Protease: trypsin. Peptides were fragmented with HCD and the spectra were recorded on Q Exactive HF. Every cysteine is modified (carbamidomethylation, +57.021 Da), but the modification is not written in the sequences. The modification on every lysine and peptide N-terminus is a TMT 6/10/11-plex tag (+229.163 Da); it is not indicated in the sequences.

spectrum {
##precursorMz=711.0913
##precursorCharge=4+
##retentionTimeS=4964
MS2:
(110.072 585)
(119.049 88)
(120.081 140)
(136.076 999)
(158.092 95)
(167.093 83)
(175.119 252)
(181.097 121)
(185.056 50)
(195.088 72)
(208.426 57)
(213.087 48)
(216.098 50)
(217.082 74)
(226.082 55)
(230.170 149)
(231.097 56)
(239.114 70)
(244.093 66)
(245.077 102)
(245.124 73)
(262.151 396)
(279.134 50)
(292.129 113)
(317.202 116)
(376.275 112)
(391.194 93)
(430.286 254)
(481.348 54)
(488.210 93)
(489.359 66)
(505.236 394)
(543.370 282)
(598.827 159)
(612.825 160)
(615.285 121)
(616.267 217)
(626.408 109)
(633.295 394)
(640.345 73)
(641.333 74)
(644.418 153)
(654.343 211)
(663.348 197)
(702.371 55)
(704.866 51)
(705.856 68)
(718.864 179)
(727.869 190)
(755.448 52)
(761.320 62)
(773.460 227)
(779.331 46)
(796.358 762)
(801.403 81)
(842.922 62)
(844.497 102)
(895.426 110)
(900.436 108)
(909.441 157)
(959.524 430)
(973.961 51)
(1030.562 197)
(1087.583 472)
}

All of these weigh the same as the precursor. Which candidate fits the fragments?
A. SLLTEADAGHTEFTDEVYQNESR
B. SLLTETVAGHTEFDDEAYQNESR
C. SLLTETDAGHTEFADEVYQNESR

Choice A, SLLTEADAGHTEFTDEVYQNESR. Looking at matched b and y ions, we get 22 for A, 11 for B and 14 for C.

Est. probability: 0.99
Peak identities:
  110.072 imm. H
  120.081 imm. F
  136.076 imm. Y
  158.092 y1-NH3
  167.093 internal GH-CO
  175.119 y1
  195.088 internal GH
  213.087 internal TE-H2O
  216.098 internal NE-CO
  217.082 internal TD
  226.082 internal NE-H2O
  230.170 tag ion
  231.097 internal TE
  239.114 internal HT
  244.093 internal NE
  245.077 internal DE
  245.124 y2-NH3
  262.151 y2
  292.129 internal YQ
  317.202 b1
  391.194 y3
  430.286 b2
  488.210 y4-NH3
  505.236 y4
  543.370 b3
  612.825 b10^2+
  615.285 y5-H2O
  616.267 y5-NH3
  626.408 b4-H2O
  633.295 y5
  644.418 b4
  654.343 b11-H2O^2+
  663.348 b11^2+
  718.864 b12-H2O^2+
  727.869 b12^2+
  755.448 b5-H2O
  773.460 b5
  779.331 y6-NH3
  796.358 y6
  801.403 b13^2+
  842.922 b14-H2O^2+
  844.497 b6
  895.426 y7
  900.436 b15-H2O^2+
  909.441 b15^2+
  959.524 b7
  973.961 b16^2+
  1030.562 b8
  1087.583 b9